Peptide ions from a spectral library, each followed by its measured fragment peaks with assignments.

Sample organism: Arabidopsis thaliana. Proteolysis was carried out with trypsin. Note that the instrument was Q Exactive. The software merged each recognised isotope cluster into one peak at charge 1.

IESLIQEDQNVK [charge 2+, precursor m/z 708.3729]
129.102; 2 y1-18
147.112; 5 y1
173.128; 6 int(SL-28)
201.123; 13 int(SL)
215.138; 44 a2
217.081; 4 int(ES)
243.133; 53 b2
258.108; 5 int(QE)
312.154; 45 b3-18
314.206; 5 int(SLI)
330.165; 52 b3
360.223; 8 y3
397.243; 16
413.398; 2
415.253; 13 a4
425.238; 32 b4-18
441.614; 3
441.642; 5
443.249; 24 b4
471.257; 7 y4-17
487.249; 4 y8^2
488.281; 12 y4
556.332; 5 b5
602.580; 3
603.307; 22 y5
615.148; 2
618.468; 2
639.740; 2
732.348; 32 y6
767.060; 2
842.400; 15 y7-18
843.380; 46 y7-17
860.408; 100 y7
973.492; 90 y8
1086.579; 20 y9
1094.461; 2
1173.608; 71 y10
1176.633; 3
1302.656; 4 y11
1410.936; 3
Assignment confidence: 99%

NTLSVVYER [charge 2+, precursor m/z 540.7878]
121.269; 16
122.081; 30
127.515; 12
140.134; 11
219.115; 17
253.788; 16
269.439; 16
273.448; 19
285.845; 17
294.276; 16
360.193; 24
409.279; 18
455.952; 19
467.224; 18 y3
529.363; 23
567.017; 21
632.120; 20
665.364; 22 y5
713.924; 23
752.390; 100 y6
865.476; 22 y7
960.019; 23
1001.735; 21
1008.468; 21
1048.991; 22
Assignment confidence: 99%